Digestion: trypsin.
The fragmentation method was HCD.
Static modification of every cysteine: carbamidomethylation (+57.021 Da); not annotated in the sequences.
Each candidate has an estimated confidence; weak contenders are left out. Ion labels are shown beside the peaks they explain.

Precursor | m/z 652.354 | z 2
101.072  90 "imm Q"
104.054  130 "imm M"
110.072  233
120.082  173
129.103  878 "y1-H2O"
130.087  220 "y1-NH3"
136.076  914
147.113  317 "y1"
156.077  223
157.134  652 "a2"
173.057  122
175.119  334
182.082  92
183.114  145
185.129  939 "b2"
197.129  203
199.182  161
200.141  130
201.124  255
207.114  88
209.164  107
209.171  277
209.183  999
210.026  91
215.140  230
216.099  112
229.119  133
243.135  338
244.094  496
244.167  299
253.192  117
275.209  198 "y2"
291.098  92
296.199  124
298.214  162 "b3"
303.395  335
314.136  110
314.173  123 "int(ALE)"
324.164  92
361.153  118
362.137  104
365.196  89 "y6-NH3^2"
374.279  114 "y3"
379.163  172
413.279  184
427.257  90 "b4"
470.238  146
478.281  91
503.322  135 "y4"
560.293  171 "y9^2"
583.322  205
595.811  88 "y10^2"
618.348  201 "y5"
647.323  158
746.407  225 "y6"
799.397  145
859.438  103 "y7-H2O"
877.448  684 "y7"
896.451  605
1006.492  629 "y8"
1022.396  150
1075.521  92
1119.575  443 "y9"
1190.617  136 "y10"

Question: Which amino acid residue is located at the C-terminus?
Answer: Lysine, written K.

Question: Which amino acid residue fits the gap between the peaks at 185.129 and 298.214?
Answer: A gap of 113.085 fits leucine or isoleucine (L/I), residue mass 113.084.

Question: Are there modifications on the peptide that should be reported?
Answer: The answer is no.

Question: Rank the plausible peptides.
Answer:
1) LALEMQDEVKK: 99%

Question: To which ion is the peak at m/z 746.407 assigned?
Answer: The ion y6 accounts for m/z 746.407: the last 6 residues (QDEVKK), charge 1+.

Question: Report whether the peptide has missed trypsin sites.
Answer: Cleavage did not occur after K10; the total is 1.

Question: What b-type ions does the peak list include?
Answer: b2, b3 and b4.

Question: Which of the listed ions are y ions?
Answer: y1, y2, y3, y4, y5, y6, y7, y8, y9 and y10.